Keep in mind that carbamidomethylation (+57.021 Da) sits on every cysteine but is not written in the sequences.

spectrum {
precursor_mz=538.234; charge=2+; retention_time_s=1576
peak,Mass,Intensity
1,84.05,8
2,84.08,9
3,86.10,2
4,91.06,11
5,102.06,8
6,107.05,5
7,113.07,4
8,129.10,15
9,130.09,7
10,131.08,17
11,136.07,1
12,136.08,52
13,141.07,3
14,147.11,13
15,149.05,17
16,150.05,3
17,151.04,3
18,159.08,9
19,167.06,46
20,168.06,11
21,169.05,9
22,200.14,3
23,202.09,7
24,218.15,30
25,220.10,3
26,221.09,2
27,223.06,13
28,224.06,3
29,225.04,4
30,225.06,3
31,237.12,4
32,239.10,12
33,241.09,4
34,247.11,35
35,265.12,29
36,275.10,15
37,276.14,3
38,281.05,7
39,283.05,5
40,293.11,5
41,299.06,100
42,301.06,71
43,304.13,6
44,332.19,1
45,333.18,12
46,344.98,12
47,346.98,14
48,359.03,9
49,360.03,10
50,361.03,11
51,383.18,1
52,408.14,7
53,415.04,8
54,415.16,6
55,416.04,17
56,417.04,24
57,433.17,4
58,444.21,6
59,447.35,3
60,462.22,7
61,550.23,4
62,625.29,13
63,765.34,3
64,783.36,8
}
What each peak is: 147.11 y1 | 218.15 y2 | 333.18 y3 | 462.22 y4 | 625.29 y5 | 783.36 y7 | 293.11 b2 | 129.10 y1-H2O | 130.09 y1-NH3 | 200.14 y2-H2O | 444.21 y4-H2O | 765.34 y7-H2O | 383.18 y7-H2O 2+ | 275.10 b2-H2O | 433.17 b4-H2O | 102.06 a1 | 265.12 a2 | 408.14 internal YEN(deam) | 84.05 E-H2O immonium | 84.08 K-NH3 immonium | 136.08 Y immonium
Matches:
* EYGTYEN(deam)AK	secure, 99%
Modified residues: deamidation on N7 | Chemical formula: C47H66N10O19 | Matched intensity: 32% | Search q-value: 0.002 | Observed mass: 1074.453 Da | Residues whose order the peaks leave open: E1-Y2, G3-T4

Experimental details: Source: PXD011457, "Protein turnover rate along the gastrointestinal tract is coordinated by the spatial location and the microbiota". The material is from Mus musculus. The digestion used trypsin. The fragmentation method was HCD.